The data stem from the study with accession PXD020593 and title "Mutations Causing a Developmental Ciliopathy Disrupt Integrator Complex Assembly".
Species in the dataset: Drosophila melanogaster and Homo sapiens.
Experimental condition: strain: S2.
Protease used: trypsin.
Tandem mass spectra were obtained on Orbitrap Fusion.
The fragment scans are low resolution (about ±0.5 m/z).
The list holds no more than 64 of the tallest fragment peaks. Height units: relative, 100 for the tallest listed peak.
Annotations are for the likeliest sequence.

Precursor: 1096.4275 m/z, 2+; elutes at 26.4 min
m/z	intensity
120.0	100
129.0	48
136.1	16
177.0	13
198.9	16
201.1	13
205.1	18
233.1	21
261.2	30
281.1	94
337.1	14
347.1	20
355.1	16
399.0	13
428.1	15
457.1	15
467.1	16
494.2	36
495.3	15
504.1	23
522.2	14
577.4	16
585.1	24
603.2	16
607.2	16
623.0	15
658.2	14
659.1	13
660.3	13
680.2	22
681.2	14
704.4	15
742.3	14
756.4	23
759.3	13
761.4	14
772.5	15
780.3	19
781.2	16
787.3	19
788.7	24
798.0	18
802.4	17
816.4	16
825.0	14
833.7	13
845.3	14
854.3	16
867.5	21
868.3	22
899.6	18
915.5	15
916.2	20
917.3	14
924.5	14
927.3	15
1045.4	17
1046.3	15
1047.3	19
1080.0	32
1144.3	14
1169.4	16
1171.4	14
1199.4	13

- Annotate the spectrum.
  120.0: imm F | 281.1: y2 | 916.2: b8 | 787.3: b7 | 802.4: y7 | 1045.4: b9 | 355.1: b3 | 917.3: y8 | 337.1: b3-18 | 658.2: b6 | 759.3: a7

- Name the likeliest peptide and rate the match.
  KPESESEEEDDDM(ox)GFGLFD (confidence 99%)

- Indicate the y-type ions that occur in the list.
  y2, y7 and y8.

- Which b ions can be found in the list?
  b3, b6, b7, b8 and b9.

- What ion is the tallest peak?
  m/z 120.0: imm F, the immonium ion of phenylalanine.

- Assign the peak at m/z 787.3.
  The ion at m/z 787.3 is b7, corresponding to the first 7 residues (KPESESE), charge 1+.